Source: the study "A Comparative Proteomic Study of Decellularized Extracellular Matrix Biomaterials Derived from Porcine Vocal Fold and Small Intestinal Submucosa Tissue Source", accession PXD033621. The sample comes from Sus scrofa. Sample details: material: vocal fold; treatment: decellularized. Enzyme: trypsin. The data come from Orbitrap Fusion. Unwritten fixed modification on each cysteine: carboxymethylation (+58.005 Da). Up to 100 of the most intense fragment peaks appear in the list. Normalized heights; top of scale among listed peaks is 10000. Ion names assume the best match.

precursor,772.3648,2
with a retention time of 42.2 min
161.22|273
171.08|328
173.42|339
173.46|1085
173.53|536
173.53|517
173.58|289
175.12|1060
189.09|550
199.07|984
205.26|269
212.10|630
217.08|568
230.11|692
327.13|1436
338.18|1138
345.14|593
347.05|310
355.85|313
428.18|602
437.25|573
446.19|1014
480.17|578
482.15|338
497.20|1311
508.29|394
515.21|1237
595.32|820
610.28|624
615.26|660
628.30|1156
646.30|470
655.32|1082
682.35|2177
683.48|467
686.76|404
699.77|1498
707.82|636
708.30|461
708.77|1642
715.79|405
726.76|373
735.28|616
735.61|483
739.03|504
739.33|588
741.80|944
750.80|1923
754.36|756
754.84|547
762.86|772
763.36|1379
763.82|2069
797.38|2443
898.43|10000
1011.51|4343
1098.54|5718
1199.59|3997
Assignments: 898.43 -> y8+; 1098.54 -> y10+; 1011.51 -> y9+; 1199.59 -> y11+; 797.38 -> y7+; 682.35 -> y6+; 327.13 -> b3-H2O+; 763.36 -> p-H2O++; 515.21 -> b5-H2O+; 628.30 -> b6-H2O+; 338.18 -> y2+; 655.32 -> y12-H2O++; 175.12 -> y1+; 446.19 -> b4+; 199.07 -> b2-H2O+; 595.32 -> y5+; 230.11 -> internal TQ; 212.10 -> internal TQ-H2O; 428.18 -> b4-H2O+; 345.14 -> b3+; 437.25 -> y3+; 217.08 -> b2+; 189.09 -> a2+; 646.30 -> b6+; 508.29 -> y4+
Top hit: DTQTSITDSSAVYR (near certain)
Modified residues: none
Formula: C63H102N18O27
Calculated monoisotopic mass: 1542.7162 Da
Measured neutral mass: 1542.715 Da